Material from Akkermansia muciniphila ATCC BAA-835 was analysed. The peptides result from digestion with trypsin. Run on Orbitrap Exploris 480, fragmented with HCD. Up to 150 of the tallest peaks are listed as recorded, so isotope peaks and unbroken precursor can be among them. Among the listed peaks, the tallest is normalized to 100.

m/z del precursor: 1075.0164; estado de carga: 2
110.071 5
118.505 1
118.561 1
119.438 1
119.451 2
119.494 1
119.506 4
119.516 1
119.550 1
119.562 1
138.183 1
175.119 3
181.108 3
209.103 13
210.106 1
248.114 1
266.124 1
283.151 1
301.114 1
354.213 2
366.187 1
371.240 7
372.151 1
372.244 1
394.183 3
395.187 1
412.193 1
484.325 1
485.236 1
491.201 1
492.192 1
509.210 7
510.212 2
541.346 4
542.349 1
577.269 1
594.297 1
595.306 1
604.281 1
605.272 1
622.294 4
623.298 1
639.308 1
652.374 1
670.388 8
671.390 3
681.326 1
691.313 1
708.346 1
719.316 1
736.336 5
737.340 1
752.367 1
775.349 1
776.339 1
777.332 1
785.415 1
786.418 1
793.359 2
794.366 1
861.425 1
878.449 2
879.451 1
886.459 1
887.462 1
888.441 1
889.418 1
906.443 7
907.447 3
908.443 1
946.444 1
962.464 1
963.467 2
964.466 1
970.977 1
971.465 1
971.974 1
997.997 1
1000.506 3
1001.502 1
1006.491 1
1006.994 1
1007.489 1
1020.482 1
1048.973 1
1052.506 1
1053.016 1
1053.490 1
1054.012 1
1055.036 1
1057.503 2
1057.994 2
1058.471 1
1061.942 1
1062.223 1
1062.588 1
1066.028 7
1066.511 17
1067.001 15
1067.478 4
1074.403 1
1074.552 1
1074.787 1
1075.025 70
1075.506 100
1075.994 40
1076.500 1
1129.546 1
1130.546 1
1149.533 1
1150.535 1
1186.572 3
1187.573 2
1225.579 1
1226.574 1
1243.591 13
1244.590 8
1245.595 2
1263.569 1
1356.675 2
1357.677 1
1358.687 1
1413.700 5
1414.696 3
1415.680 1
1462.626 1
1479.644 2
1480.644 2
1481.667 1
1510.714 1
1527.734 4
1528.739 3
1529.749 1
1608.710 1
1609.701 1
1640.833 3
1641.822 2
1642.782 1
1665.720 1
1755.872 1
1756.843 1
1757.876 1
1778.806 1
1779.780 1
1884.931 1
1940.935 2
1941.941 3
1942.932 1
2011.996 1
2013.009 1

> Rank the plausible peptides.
{"HAGQDLNGIGGENTDEGLPVR": 0.99}

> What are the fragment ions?
175.119 -> y1+, 371.240 -> y3+, 484.325 -> y4+, 541.346 -> y5+, 670.388 -> y6+, 785.415 -> y7+, 886.459 -> y8+, 1000.506 -> y9+, 1129.546 -> y10+, 1186.572 -> y11+, 1243.591 -> y12+, 1356.675 -> y13+, 1413.700 -> y14+, 1527.734 -> y15+, 1640.833 -> y16+, 1755.872 -> y17+, 1940.935 -> y19+, 970.977 -> y19++, 1006.491 -> y20++, 209.103 -> b2+, 266.124 -> b3+, 394.183 -> b4+, 509.210 -> b5+, 622.294 -> b6+, 736.336 -> b7+, 793.359 -> b8+, 906.443 -> b9+, 963.467 -> b10+, 1020.482 -> b11+, 1149.533 -> b12+, 1263.569 -> b13+, 1479.644 -> b15+, 1665.720 -> b17+, 1778.806 -> b18+, 354.213 -> y3-NH3+, 652.374 -> y6-H2O+, 1225.579 -> y12-H2O+, 1226.574 -> y12-NH3+, 1510.714 -> y15-NH3+, 962.464 -> y19-NH3++, 248.114 -> b3-H2O+, 491.201 -> b5-H2O+, 604.281 -> b6-H2O+, 605.272 -> b6-NH3+, 719.316 -> b7-NH3+, 775.349 -> b8-H2O+, 776.339 -> b8-NH3+, 888.441 -> b9-H2O+, 889.418 -> b9-NH3+, 946.444 -> b10-NH3+, 1462.626 -> b15-NH3+, 181.108 -> a2+, 366.187 -> a4+, 594.297 -> a6+, 708.346 -> a7+, 878.449 -> a9+, 1066.511 -> precursor-NH3++, 301.114 -> int GQD, 372.151 -> int AGQD, 110.071 -> imm(H), 210.106 -> b2+ 13C, 372.244 -> y3+ 13C, 395.187 -> b4+ 13C, 510.212 -> b5+ 13C, 542.349 -> y5+ 13C, 595.306 -> a6+ 13C, 623.298 -> b6+ 13C, 671.390 -> y6+ 13C, 737.340 -> b7+ 13C, 786.418 -> y7+ 13C, 794.366 -> b8+ 13C, 879.451 -> a9+ 13C, 887.462 -> y8+ 13C, 907.447 -> b9+ 13C, 908.443 -> b9+ 13C2, 964.466 -> b10+ 13C, 1001.502 -> y9+ 13C, 1006.994 -> y20++ 13C, 1007.489 -> y20++ 13C2, 1130.546 -> y10+ 13C, 1150.535 -> b12+ 13C, 1187.573 -> y11+ 13C, 1244.590 -> y12+ 13C, 1245.595 -> y12+ 13C2, 1357.677 -> y13+ 13C, 1358.687 -> y13+ 13C2, 1414.696 -> y14+ 13C, 1480.644 -> b15+ 13C, 1528.739 -> y15+ 13C, 1529.749 -> y15+ 13C2, 1941.941 -> y19+ 13C, 1942.932 -> y19+ 13C2

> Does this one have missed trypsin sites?
Missed sites: 0.

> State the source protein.
Peptidase M23 (Amuc_0253, B2UME7), residues 106 to 126.